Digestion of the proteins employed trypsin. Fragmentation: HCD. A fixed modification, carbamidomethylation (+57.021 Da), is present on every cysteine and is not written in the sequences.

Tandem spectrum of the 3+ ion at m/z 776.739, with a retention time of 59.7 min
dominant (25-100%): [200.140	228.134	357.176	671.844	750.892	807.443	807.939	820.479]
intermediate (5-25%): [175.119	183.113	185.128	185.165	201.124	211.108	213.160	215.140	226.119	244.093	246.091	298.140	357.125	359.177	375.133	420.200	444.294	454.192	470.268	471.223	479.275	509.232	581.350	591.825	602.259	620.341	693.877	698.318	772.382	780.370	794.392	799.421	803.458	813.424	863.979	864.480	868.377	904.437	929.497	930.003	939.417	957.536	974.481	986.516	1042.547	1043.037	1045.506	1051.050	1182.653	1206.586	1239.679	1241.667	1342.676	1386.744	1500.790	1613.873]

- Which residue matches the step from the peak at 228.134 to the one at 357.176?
  Gap: 129.042 | Match: glutamate (E) | Residue mass: 129.043

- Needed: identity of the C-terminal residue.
  Arginine, i.e. R.

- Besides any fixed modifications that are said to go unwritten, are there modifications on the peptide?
  No, nothing to report.

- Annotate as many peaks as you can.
  175.119 [y1], 185.165 [internal-VL-CO], 200.140 [a2], 211.108 [b2-NH3], 213.160 [internal-VL], 226.119 [internal-PQ], 228.134 [b2], 244.093 [internal-EN], 246.091 [internal-NM], 357.125 [internal-ENM-H2O], 357.176 [b3], 359.177 [internal-NMI], 375.133 [internal-ENM], 420.200 [internal-GPQH], 444.294 [y4], 454.192 [b4-NH3], 471.223 [b4], 479.275 [y9²⁺], 581.350 [y5], 591.825 [y11²⁺], 602.259 [b5], 620.341 [y12²⁺], 693.877 [y13²⁺], 698.318 [b6-NH3], 750.892 [y14²⁺], 794.392 [b14-H2O²⁺], 803.458 [y8-NH3], 807.443 [y15²⁺], 807.939 [y15²⁺+i], 820.479 [y8], 863.979 [y16²⁺], 864.480 [y16²⁺+i], 929.497 [y17²⁺], 930.003 [y17²⁺+i], 957.536 [y9], 986.516 [y18²⁺], 1042.547 [y19-NH3²⁺], 1051.050 [y19²⁺], 1182.653 [y11], 1239.679 [y12], 1386.744 [y13], 1500.790 [y14], 1613.873 [y15]

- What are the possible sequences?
  NLENMILNFGPQHPAAHGVLR 99%

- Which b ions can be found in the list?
  b2, b3, b4 and b5.

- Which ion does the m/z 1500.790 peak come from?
  Ion y14 is the peak at m/z 1500.790: the last 14 residues (NFGPQHPAAHGVLR), charge 1+.

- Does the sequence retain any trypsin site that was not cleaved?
  Missed cleavages: none.

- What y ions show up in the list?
  y1, y4, y5, y8, y9, y11, y12, y13, y14, y15, y16, y17, y18 and y19.